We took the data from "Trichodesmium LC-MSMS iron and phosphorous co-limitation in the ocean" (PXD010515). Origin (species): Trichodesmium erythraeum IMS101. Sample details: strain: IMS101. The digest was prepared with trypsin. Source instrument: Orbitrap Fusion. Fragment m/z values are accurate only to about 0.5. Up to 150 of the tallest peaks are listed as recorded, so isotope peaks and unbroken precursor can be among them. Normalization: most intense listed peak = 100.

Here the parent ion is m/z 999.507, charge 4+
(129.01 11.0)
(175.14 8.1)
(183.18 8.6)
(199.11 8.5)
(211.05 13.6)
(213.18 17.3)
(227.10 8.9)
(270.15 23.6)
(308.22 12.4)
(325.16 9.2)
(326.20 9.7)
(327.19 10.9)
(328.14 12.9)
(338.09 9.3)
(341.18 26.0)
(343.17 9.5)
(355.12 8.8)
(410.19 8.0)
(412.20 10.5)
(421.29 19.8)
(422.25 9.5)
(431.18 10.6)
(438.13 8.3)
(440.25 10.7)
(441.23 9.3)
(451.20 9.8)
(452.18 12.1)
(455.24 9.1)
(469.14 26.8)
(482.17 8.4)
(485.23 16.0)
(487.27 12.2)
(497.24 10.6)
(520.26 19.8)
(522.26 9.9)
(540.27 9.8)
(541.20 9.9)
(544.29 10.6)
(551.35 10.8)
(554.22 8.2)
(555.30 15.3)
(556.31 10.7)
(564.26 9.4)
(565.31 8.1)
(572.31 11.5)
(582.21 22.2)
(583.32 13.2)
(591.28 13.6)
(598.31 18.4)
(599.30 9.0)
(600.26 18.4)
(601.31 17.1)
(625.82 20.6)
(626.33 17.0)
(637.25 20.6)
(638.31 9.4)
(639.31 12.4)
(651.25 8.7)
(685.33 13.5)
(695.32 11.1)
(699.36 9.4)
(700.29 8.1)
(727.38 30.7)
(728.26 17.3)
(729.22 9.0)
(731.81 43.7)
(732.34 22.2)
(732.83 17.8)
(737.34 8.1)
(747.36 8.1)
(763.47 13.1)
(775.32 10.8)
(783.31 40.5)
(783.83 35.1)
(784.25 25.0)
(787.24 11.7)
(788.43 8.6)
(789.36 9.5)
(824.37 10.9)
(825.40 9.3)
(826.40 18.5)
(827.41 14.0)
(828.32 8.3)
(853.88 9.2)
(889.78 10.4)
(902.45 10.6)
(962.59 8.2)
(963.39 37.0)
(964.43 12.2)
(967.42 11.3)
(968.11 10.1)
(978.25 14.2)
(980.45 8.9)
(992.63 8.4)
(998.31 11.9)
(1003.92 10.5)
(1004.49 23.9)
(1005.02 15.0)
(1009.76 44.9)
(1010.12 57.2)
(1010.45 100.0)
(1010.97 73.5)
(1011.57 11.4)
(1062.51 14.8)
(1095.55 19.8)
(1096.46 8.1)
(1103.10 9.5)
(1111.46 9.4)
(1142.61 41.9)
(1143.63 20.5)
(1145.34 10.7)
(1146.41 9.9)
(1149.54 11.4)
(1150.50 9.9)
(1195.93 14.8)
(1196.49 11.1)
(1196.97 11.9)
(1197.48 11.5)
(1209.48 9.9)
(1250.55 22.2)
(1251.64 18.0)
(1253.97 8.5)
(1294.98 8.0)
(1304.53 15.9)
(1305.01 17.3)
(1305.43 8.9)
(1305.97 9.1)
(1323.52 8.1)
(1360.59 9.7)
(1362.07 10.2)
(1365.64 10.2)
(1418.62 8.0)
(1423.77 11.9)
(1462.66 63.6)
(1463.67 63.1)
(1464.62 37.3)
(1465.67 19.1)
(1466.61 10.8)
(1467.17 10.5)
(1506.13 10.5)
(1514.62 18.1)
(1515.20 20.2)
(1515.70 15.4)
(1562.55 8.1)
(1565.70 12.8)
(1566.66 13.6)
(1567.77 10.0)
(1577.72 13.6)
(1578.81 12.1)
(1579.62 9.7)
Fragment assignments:
175.14 y1
338.09 y2
469.14 b6-H2O
485.23 y3
487.27 b6
598.31 y4
599.30 y4 13C
600.26 b7
727.38 y5
728.26 y5 13C
731.81 y12(2+)
826.40 y6
963.39 y7
964.43 y7 13C
1010.12 y27(3+)
1062.51 y8
1149.54 y9
1150.50 y9 13C
1195.93 y21(2+)
1209.48 b25(2+)
1250.55 y10
1251.64 y10 13C
1360.59 y24(2+)
1365.64 y11
1423.77 b29(2+)
1462.66 y12
1463.67 y12 13C
1467.17 b30(2+)
1577.72 y13
1578.81 y13 13C
Rank 1: DGSLGGIIVGVPPIITDGGNDDNLKDPDTSVHVEIFYR (prob. 0.90)
Elemental formula: C176H276N46O60
Monoisotopic mass: 3993.9960 Da
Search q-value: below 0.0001
Protein match: Carbohydrate-selective porin OprB (Tery_4466, Q10WC1)
Protein positions: 415-452
Protein's organism: Trichodesmium erythraeum